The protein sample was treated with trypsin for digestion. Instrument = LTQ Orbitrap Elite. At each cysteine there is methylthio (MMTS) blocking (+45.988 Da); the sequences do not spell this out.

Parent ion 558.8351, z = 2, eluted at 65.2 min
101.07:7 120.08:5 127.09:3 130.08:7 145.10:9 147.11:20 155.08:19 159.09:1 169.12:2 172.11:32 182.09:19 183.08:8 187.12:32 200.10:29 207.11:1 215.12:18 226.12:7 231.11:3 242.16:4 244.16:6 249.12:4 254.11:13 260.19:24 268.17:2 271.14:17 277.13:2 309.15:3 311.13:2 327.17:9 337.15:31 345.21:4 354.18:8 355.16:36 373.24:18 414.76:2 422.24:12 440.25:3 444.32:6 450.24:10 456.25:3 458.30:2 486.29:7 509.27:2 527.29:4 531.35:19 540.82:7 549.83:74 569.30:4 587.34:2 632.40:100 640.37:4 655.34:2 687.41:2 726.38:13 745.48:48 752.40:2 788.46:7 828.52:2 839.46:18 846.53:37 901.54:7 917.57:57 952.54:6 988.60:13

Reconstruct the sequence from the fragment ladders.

Neutral mass 1115.656 Da (precursor m/z 558.8351, 2+).

y-ion series, C-terminus onward, starting at 19.018 (water plus a proton):
y1 147.11: +128.09 = K
y ion 444.32: +297.21 = a gap that this step does not resolve
y ion 531.35: +87.03 = S
y ion 632.40: +101.05 = T
y ion 745.48: +113.08 = L/I
y ion 846.53: +101.05 = T
y ion 917.57: +71.04 = A
y ion 988.60: +71.03 = A
Between the last y ion and the whole peptide (MH+): 128.06 = Q

Reading the b ions from the N-terminus, with a proton (1.007) as the start:
b2 200.10: +199.09 = a gap that could be A + Q
b3 271.14: +71.04 = A

Putting the steps together: QAATLTS(297.21 Da)K. This is not a full sequence. L is written for L/I.

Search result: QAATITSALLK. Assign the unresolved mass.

Gap 297.21 -> ALL (297.205)
The whole peptide comes to 1115.655 Da, against 1115.656 measured.

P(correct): 0.99
Annotation:
147.11 y_1
444.32 y_4
531.35 y_5
632.40 y_6
745.48 y_7
373.24 y_7^2+
846.53 y_8
917.57 y_9
988.60 y_10
200.10 b_2
271.14 b_3
828.52 y_8-18
414.76 y_8-18^2+
486.29 y_10-17^2+
182.09 b_2-18
183.08 b_2-17
254.11 b_3-17
354.18 b_4-18
355.16 b_4-17
569.30 b_6-17
655.34 b_7-18
726.38 b_8-18
839.46 b_9-18
952.54 b_10-18
101.07 a_1
172.11 a_2
549.83 precursor-18^2+